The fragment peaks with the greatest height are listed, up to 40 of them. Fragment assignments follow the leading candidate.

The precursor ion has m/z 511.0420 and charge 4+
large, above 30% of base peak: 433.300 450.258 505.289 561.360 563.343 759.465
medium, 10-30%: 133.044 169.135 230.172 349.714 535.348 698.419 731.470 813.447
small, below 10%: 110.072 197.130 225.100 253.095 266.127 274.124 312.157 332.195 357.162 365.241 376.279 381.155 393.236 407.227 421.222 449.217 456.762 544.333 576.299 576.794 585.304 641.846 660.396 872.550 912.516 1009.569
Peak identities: y1 376.279, y2 433.300, y3 561.360, y4 698.419, y4++ 349.714, y5 813.447, y5++ 407.227, y6 912.516, y6++ 456.762, y7 1009.569, y7++ 505.289, y8++ 585.304, y9++ 641.846, b1 393.236, b2 450.258, b3 563.343, b4 660.396, b5 759.465, b6 872.550, y3-NH3 544.333, y8-H2O++ 576.299, y8-NH3++ 576.794, a1 365.241, a3 535.348, a5 731.470, PV-CO internal 169.135, PV internal 197.130, DH-CO internal 225.100, DH internal 253.095, HQ internal 266.127, LC[+57.0215] internal 274.124, PVD internal 312.157, C[+57.0215]PV internal 357.162, DHQ internal 381.155, PVDH internal 449.217, immonium H 110.072, immonium C(cam) 133.044, tag ion 230.172
Candidates, best first:
#1 [+229.1629]-YGLPVLC[+57.0215]PVDHQGK[+229.1629] - very strong, 99%
Modifications: a TMT 6/10/11-plex tag on the N-terminus, carbamidomethylation on C7 and a TMT 6/10/11-plex tag on K14; Elemental formula: C87[13C]8H151N21[15N]2O24S; Precursor error: +7.7 ppm; Bonds covered: 13 of 13; Taxon: Desulfitobacterium hafniense; Observed mass: 2040.139 Da

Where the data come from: The biological source of the sample is Desulfitobacterium hafniense DCB-2. Conditions of this sample: strain: DCB-2; material: cells; extract: OFF-Gel peptide fraction; fraction: 09. Proteins were proteolysed with trypsin. Instrument: Orbitrap Fusion Lumos (fragmentation by HCD).